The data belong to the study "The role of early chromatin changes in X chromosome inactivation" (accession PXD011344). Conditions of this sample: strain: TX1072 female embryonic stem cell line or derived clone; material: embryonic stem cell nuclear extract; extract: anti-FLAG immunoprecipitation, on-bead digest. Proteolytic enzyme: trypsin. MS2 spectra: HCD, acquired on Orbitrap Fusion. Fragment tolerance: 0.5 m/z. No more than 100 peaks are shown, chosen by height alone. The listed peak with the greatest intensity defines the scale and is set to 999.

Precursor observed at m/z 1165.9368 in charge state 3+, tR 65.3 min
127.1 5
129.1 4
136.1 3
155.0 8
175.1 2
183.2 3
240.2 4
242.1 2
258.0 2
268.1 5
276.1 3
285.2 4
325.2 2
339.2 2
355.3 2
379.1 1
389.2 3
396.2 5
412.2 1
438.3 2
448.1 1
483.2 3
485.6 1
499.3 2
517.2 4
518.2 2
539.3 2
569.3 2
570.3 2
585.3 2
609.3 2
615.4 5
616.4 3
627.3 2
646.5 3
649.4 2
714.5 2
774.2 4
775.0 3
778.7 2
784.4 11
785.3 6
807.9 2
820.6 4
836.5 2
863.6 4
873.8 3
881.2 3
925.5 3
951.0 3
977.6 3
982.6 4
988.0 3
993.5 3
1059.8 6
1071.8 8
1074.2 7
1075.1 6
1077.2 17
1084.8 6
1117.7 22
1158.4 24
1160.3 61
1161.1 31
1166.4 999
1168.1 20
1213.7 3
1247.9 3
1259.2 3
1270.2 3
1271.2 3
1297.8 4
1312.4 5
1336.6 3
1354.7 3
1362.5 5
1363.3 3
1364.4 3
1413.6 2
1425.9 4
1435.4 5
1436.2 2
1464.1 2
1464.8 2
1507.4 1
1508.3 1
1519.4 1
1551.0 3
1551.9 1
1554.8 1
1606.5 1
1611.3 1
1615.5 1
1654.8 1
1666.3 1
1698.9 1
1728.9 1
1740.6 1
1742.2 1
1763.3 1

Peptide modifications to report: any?
No, none.

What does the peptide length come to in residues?
Residue count: 30.

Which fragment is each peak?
{"276.1": "y2 +EK", "389.2": "y3 +L", "517.2": "y4 +Q", "646.5": "y5 +E", "836.5": "y13²⁺", "1158.4": "y18²⁺", "1435.4": "y23²⁺", "1551.0": "y26²⁺ +SSG", "155.0": "b2 +GP", "268.1": "b3 +I", "396.2": "b4 +Q", "483.2": "b5 +S", "627.3": "b7 +SG", "1247.9": "b22²⁺", "1312.4": "b23²⁺ +E", "1425.9": "b25²⁺ +VK", "1074.2": "b28³⁺ +EQL", "1117.7": "b29³⁺ +E", "129.1": "y1-H2O", "499.3": "y4-H2O", "379.1": "b4-NH3", "609.3": "b7-H2O", "127.1": "a2", "240.2": "a3", "1160.3": "precursor-H2O³⁺", "136.1": "imm(Y)"}

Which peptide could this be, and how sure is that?
GPIQSSGPTIQDYLNRPRPTWEEVKEQLEK (firm)